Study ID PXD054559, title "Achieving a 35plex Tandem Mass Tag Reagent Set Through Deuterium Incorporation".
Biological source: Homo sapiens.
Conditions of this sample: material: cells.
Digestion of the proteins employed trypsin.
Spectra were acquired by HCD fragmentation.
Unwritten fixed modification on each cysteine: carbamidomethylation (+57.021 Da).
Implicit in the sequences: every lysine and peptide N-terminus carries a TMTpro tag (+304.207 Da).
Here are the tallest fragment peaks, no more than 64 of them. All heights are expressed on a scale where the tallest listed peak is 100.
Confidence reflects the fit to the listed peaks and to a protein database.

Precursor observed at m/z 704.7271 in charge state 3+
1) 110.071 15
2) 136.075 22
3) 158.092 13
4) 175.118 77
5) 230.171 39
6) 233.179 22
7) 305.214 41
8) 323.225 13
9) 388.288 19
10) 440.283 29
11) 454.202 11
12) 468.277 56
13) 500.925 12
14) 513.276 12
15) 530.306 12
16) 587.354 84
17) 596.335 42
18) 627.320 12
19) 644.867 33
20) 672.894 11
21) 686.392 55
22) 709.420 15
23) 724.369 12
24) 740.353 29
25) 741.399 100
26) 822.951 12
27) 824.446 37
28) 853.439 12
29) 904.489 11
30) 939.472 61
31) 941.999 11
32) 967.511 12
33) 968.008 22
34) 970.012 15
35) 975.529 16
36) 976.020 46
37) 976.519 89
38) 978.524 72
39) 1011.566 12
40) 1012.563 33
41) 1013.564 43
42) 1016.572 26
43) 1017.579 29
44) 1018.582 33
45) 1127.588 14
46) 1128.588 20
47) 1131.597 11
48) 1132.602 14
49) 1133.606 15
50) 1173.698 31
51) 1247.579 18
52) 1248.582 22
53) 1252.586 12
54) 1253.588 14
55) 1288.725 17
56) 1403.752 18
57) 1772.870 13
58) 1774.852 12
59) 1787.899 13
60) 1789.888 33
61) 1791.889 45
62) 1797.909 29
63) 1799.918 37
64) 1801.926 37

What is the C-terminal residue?
R, that is, arginine.

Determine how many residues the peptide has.
Length: 12 residues.

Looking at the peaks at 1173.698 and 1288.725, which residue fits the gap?
Gap 115.027: aspartate (D), residue mass 115.027.

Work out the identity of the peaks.
175.118 y1, 530.306 y4, 741.399 y6, 1173.698 y7, 587.354 y7²⁺, 1288.725 y8, 644.867 y8²⁺, 1403.752 y9, 822.951 y11²⁺, 468.277 b1, 596.335 b2, 709.420 b3, 824.446 b4, 939.472 b5, 686.392 b6²⁺, 158.092 y1-NH3, 513.276 y4-NH3, 627.320 y5-NH3, 724.369 y6-NH3, 440.283 a1, 454.202 internal PNNQ, 136.075 imm(Y), 305.214 cleaved tag

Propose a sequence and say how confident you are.
YQIDDKPNNQIR
Probability correct: 0.99
Other candidates: none

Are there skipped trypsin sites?
No missed cleavages.

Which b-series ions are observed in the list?
b1, b2, b3, b4, b5 and b6.

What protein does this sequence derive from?
Large ribosomal subunit protein mL65 (MRPS30, Q9NP92), residues 231 to 242.